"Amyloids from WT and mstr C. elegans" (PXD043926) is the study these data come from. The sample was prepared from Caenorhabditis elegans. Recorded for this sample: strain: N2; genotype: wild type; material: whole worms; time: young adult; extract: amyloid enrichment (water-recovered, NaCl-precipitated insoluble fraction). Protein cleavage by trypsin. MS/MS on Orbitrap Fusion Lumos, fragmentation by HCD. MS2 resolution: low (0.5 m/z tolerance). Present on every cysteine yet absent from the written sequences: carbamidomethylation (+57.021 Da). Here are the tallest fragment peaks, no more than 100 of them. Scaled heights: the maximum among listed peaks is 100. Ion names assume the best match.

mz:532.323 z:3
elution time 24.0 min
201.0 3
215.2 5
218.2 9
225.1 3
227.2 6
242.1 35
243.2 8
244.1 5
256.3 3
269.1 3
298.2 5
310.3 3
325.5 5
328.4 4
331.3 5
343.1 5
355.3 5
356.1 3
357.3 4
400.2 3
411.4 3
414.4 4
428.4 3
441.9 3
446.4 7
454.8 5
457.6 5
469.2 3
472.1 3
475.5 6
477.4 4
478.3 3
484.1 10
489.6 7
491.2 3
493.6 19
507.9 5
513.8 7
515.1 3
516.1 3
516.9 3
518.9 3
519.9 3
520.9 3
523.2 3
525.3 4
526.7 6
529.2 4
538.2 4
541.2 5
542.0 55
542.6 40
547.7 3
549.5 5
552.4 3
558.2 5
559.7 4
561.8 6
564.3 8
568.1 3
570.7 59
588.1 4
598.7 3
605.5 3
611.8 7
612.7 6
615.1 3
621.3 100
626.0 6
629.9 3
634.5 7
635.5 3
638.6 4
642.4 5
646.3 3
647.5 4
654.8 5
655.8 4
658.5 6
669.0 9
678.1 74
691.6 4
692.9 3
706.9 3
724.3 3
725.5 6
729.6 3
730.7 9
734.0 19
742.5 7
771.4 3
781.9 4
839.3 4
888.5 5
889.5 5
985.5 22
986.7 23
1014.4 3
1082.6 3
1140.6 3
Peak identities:
621.3  y13++
570.7  y12++
542.0  y11++
242.1  b3+
985.5  y10+
493.6  y10++
734.0  y15++
730.7  y7+
218.2  y2+
888.5  y9+
355.3  b4+
331.3  y3+
1082.6  y11+
Call: GAILTGPPGTGKTLLAK (99%)
Modified residues: none | Molecular formula: C72H127N19O21 | Bonds covered: 10 of 16 | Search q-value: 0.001 | From protein: AFG3-like protein spg-7 (spg-7, Q9N3T5) | Residues: 328-344 | Observed mass: 1593.947 Da